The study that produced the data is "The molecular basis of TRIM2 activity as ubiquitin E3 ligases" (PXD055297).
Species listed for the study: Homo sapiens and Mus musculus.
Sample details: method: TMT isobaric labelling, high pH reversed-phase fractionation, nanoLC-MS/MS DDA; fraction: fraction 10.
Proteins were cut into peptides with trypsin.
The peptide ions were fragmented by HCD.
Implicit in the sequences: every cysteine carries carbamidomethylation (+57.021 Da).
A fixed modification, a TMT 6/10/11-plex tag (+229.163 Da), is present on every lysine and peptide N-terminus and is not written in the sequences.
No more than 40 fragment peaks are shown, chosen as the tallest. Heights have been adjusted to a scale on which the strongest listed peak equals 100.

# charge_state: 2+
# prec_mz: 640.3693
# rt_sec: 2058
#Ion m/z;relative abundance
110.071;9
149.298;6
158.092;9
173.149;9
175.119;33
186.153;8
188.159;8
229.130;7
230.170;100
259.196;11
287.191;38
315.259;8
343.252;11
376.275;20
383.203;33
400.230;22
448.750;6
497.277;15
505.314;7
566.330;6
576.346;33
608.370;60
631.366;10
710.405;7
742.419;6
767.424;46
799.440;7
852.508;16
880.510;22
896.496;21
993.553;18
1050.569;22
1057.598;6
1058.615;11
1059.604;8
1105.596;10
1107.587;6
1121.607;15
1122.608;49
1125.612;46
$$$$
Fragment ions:
  175.119 y1
  400.230 y4
  742.419 y8
  799.440 y9
  896.496 y10
  448.750 y10 2+
  993.553 y11
  497.277 y11 2+
  287.191 b1
  710.405 b6
  767.424 b7
  880.510 b8
  158.092 y1-NH3
  229.130 y2-NH3
  383.203 y4-NH3
  259.196 a1
  852.508 a8
  631.366 prec-H2O 2+
  230.170 tag ion
Best hit: GPPGTAGIPGAR
How sure: very high, 99%
Other candidates: n/a
Chemical formula: C53[13C]4H95N16[15N]O16
Precursor error: -0.5 ppm
Explained intensity: 54%
Bonds covered: 8 of 11
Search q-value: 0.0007
Protein: Collagen alpha-1(III) chain (Col3a1, P08121)
Taxon: Mus musculus
Neutral mass: 1278.724 Da
Order not shown by the fragments: T5-A6, P9-A11